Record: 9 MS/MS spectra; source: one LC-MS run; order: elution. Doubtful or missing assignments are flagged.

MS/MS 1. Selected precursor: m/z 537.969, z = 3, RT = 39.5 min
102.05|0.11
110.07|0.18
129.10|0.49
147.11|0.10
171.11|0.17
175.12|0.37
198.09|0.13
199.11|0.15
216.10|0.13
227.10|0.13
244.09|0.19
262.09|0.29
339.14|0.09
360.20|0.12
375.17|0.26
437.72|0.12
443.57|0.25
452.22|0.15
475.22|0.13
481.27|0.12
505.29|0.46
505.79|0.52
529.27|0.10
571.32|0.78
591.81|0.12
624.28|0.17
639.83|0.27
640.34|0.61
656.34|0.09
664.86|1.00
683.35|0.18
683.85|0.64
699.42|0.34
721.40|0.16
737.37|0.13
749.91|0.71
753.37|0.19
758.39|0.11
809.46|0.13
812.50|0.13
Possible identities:
  IGLPVRGQSTKN[Deamidated]NAR [98%]
Peak identities: b2 at 171.11; y1 at 175.12; y3 at 360.20; y12+++ at 443.57; y4 at 475.22; y13+++ at 481.27; b10++ at 505.29; b10++ 13C at 505.79; y12-NH3++ at 656.34; y12++ at 664.86; y13++ at 721.40; y14++ at 749.91

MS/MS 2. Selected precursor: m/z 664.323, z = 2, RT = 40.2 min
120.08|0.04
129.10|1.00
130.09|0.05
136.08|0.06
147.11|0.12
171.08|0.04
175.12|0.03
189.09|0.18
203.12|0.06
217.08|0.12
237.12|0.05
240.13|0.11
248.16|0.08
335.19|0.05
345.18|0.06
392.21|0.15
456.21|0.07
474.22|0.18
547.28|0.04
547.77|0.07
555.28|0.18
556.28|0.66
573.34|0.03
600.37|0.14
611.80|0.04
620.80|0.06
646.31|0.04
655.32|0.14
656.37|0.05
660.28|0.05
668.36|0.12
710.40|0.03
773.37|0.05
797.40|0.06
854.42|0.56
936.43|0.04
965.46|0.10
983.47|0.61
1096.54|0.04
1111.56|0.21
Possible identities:
  SEKEGEIYGSTK [99%]
Peak identities: y1-H2O at 129.10; y1-NH3 at 130.09; Imm-Y at 136.08; y1 at 147.11; a2 at 189.09; b2 at 217.08; y2 at 248.16; y3 at 335.19; b3 at 345.18; y4 at 392.21; b4-H2O at 456.21; b4 at 474.22; y10-H2O++ at 547.28; y10-NH3++ at 547.77; y5 at 555.28; y10++ at 556.28; y11-H2O++ at 611.80; y11++ at 620.80; precursor-H2O++ at 655.32; b6 at 660.28; y6 at 668.36; b7 at 773.37; y7 at 797.40; y8 at 854.42; b8 at 936.43; y9-H2O at 965.46; y9 at 983.47; y10 at 1111.56

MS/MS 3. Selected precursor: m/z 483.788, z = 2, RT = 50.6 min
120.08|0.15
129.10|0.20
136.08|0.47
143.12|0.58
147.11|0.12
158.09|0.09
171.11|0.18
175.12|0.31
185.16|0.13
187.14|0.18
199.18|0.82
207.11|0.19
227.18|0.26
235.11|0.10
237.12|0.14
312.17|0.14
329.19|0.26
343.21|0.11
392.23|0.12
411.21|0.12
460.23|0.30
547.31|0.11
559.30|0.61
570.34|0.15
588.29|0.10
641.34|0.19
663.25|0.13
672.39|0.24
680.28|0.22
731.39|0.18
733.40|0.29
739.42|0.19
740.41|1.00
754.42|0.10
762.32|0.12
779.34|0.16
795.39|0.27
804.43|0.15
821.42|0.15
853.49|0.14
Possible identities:
  LIVN[Ammonia-loss]GQAIR [40%]
  LIVNGQ[Ammonia-loss]AIR [25%]
  other [35%]
Peak identities (first sequence): y1-NH3 at 158.09; y1 at 175.12; a2 at 199.18; b2 at 227.18; y6 at 641.34; y7 at 740.41; y8 at 853.49

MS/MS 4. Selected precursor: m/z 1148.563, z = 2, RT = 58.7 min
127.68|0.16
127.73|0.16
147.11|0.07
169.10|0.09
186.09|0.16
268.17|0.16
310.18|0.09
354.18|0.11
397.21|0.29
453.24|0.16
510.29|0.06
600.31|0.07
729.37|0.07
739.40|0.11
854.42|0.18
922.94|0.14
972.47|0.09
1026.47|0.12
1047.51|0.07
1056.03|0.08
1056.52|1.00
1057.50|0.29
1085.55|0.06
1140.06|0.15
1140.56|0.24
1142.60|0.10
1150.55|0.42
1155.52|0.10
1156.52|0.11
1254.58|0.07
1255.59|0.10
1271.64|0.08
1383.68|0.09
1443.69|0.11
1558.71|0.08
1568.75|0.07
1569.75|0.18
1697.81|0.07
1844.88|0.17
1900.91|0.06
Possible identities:
  GQPAVFQGEKVEGN[Deamidated]DQTISYK [98%]
Peak identities: y1 at 147.11; b2 at 186.09; int(PAV) at 268.17; y2 at 310.18; b4 at 354.18; y3 at 397.21; b5 at 453.24; y4 at 510.29; b6 at 600.31; y6 at 739.40; y7 at 854.42; y9 at 1026.47; y10 at 1155.52; y10 13C at 1156.52; y11 at 1254.58; y11 13C at 1255.59; y14 at 1568.75

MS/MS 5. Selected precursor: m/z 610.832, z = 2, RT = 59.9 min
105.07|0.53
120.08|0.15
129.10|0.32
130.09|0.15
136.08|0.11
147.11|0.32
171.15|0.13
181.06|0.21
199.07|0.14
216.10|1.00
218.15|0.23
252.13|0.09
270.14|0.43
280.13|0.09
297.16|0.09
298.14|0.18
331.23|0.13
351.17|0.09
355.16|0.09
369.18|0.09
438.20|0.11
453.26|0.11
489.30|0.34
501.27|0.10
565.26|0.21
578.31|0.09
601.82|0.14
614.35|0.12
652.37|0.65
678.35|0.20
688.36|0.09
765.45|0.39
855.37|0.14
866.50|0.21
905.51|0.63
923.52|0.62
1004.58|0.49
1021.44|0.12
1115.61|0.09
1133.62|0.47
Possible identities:
  SQ[Ammonia-loss]VGTLYGTLAK [55%]
  other [45%]
Peak identities: y1-H2O at 129.10; y1-NH3 at 130.09; Imm-Y at 136.08; y1 at 147.11; b2-H2O at 181.06; b2 at 199.07; y2 at 218.15; a3 at 270.14; b3-H2O at 280.13; b3 at 298.14; y3 at 331.23; b4 at 355.16; int(Q[Ammonia-loss]VGT) at 369.18; b5-H2O at 438.20; y9-H2O++ at 453.26; y5 at 489.30; precursor-H2O++ at 601.82; y6 at 652.37; y7 at 765.45; y8 at 866.50; y9-H2O at 905.51; y9 at 923.52; y10-H2O at 1004.58; y11-H2O at 1115.61; y11 at 1133.62

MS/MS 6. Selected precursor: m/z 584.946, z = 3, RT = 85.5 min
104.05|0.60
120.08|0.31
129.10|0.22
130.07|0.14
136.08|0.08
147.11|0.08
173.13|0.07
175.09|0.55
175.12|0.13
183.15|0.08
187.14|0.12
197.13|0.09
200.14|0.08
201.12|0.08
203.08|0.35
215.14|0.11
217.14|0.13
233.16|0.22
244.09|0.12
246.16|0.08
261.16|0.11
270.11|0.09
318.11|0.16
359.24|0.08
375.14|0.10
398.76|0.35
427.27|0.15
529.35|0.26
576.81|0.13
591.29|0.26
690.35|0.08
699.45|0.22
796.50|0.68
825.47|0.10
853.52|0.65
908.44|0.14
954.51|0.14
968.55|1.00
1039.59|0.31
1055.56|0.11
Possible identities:
  N[Deamidated]GAFSLVGGGDSVAC[Carbamidomethyl]VNK [75%]
  other [25%]
Peak identities: Imm-F at 120.08; y1-H2O at 129.10; y1 at 147.11; b3 at 244.09; y2 at 261.16; b6 at 591.29; b7 at 690.35

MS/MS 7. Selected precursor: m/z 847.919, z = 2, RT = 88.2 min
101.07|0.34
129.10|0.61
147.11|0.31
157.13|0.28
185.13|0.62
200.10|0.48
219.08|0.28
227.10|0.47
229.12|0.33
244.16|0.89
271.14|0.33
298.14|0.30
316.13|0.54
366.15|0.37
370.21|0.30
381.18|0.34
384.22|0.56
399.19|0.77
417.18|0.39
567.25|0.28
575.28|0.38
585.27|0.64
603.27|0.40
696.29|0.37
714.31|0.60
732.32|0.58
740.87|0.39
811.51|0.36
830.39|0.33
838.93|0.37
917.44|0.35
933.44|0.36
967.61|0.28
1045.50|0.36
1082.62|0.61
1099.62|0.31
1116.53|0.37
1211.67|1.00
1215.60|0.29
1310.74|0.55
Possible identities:
  AM[Oxidation]FIVAGAPANMDELK selected as M+1 [50%]
  other [50%]
Peak identities: y1-H2O at 129.10; y1 at 147.11; b2 at 219.08; b3 at 366.15; y6-NH3 at 732.32; y8 at 917.44; y10 at 1045.50; y11 at 1116.53; y12 at 1215.60

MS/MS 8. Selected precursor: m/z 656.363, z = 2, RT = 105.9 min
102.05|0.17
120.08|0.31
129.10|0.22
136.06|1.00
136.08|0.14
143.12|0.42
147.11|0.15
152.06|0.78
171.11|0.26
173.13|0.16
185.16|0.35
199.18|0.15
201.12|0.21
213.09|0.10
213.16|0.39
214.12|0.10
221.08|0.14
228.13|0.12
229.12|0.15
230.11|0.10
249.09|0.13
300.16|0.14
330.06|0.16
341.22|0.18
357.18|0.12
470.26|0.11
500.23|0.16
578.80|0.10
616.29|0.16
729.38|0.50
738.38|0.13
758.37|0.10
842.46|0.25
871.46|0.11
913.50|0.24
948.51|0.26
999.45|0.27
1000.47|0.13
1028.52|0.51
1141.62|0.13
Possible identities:
  GIIDAILD[Dehydrated]GSIDK [35%]
  GIIDAILDGSID[Dehydrated]K [35%]
  GIIDAILDGS[Dehydrated]IDK [15%]
Peak identities (first sequence): y1-H2O at 129.10; a2 at 143.12; y1 at 147.11; b2 at 171.11; int(IDA) at 300.16; b5 at 470.26; y6 at 616.29; y7 at 729.38; y8 at 842.46; y9 at 913.50; y10 at 1028.52; y11 at 1141.62

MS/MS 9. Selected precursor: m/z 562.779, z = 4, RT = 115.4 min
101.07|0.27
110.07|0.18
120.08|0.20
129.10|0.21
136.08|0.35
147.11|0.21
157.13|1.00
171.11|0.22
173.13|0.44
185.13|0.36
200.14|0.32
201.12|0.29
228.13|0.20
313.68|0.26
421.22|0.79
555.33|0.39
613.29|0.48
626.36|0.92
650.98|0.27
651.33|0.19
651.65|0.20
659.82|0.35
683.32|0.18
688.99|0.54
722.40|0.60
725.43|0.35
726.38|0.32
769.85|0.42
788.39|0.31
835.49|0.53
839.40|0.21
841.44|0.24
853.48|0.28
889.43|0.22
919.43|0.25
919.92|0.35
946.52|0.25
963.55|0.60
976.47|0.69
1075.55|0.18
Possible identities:
  ALSSDSNTLSQYHYYISLGK selected as M+1 [25%]
  other [75%]
Peak identities: Imm-Q at 101.07; Imm-H at 110.07; y1-H2O at 129.10; Imm-Y at 136.08; y1 at 147.11; a2 at 157.13; b2 at 185.13; b9 at 889.43; b10 at 976.47

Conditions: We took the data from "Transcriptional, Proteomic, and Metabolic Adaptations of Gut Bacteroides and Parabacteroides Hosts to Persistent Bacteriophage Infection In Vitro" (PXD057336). Proteolytic enzyme: trypsin. Spectra were recorded on Orbitrap Exploris 480 using HCD fragmentation.